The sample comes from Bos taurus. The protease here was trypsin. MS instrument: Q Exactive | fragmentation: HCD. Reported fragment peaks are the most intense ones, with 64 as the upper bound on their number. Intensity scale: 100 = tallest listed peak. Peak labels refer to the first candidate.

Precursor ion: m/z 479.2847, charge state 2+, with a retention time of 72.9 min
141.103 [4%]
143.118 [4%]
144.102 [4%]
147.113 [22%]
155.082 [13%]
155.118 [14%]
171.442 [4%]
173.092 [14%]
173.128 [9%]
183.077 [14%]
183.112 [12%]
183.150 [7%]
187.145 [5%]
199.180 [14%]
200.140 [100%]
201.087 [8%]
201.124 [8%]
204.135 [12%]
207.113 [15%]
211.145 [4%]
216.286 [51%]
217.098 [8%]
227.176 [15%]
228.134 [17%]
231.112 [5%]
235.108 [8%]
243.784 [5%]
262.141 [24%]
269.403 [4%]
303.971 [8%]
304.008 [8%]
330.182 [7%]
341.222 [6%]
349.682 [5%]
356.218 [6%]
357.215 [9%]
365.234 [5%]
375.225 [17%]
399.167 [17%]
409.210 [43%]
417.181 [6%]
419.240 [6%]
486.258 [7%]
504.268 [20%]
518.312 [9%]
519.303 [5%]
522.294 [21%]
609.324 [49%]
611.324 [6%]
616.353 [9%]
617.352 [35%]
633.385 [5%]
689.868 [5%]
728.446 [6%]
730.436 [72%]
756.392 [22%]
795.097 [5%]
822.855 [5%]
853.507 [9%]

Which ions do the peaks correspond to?
y1 147.11, a2 200.14, b2 228.13, y2 262.14, b3 341.22, int(LIE) 356.22, y4-H2O 486.26, y4 504.27, y5 617.35, y6 730.44

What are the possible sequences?
VQLLIEDK
Posterior probability: 0.90
Probably mixed in: EAFSLFDK (2+, m/z 478.74): b2 201.09, y3 409.21, y4 522.29, y5 609.32, y6 756.39